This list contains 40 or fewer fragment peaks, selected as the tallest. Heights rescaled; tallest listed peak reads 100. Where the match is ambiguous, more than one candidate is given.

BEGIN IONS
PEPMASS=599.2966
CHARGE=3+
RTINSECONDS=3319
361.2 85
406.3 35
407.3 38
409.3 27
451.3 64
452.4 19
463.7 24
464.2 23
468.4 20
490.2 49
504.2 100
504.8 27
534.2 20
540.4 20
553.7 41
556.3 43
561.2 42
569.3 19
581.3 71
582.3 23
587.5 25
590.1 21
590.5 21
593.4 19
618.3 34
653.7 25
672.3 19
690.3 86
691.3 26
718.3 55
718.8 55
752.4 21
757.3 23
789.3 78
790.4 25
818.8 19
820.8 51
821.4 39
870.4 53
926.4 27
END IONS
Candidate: (+304.21)-YEC(+57.02)LHVEAEWR
Chance of being right: 99%
Chemical formula: C74[13C]7H119N19[15N]2O23S
Error: -0.2 ppm
Matched intensity: 56%
Protein: Protein-tyrosine kinase 2-beta (PTK2B, Q14289)
Measured neutral mass: 1794.868 Da
Order not shown by the fragments: E2-C3, W10-R11
Peak assignments: y2 (361.2) | y7^2 (463.7) | b1 (468.4) | y3 (490.2) | b5^2 (504.2) | b6^2 (553.7) | y4 (561.2) | a2 (569.3) | p-H2O^3 (593.4) | b7^2 (618.3) | b8^2 (653.7) | y5-H2O (672.3) | y5 (690.3) | y5 13C (691.3) | b9^2 (718.8) | b3 (757.3) | y6 (789.3) | y6 13C (790.4) | b4 (870.4) | y7 (926.4)

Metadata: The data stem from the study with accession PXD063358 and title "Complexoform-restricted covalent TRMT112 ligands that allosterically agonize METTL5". Origin (species): Homo sapiens. The peptides come from proteins digested with trypsin. The technique used to fragment the peptides was CID. Fragment masses are of low resolution, good to about 0.5 m/z.